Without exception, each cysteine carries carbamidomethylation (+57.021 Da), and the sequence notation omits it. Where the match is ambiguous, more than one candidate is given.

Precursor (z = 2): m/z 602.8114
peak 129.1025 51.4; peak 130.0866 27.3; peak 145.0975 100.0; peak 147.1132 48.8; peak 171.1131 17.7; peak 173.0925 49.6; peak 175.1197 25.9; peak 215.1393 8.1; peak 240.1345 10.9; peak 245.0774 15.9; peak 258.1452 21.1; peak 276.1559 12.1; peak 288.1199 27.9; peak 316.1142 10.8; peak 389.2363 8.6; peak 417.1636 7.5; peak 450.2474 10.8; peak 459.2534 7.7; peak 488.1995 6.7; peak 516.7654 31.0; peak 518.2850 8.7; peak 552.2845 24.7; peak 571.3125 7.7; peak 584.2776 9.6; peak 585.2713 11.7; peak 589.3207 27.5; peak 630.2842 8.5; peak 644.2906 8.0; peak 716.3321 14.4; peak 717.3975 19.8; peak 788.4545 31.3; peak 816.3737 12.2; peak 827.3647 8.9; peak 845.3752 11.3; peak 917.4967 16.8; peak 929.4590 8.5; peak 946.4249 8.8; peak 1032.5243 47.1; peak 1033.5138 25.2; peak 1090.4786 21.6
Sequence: TADEAKAELEK (high)
Modifications: none
Formula: C50H85N13O21
Error: +8.3 ppm
Explained intensity: 75%
Bond coverage: 10 of 10
Neutral mass: 1203.608 Da
Residues whose order the peaks leave open: none
Ions assigned: 147.1132: y1 +K, 276.1559: y2 +E, 389.2363: y3 +L, 518.2850: y4 +E, 589.3207: y5 +A, 788.4545: y7 +AK, 917.4967: y8 +E, 459.2534: y8^2, 1032.5243: y9 +D, 516.7654: y9^2, 552.2845: y10^2 +A, 173.0925: b2 +TA, 288.1199: b3 +D, 417.1636: b4 +E, 488.1995: b5 +A, 816.3737: b8 +KAE, 929.4590: b9 +L, 129.1025: y1-H2O, 130.0866: y1-NH3, 258.1452: y2-H2O, 571.3125: y5-H2O, 450.2474: y8-H2O^2, 145.0975: a2, 245.0774: internal DE, 316.1142: internal ADE

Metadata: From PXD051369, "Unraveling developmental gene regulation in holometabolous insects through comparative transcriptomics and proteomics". Derived from Bombyx mori. Sample details: material: whole animal; time: pupa, day 3 post-pupation; stage: pupa. Digestion of the proteins employed trypsin. How were the spectra acquired? On Orbitrap Exploris 480, using HCD.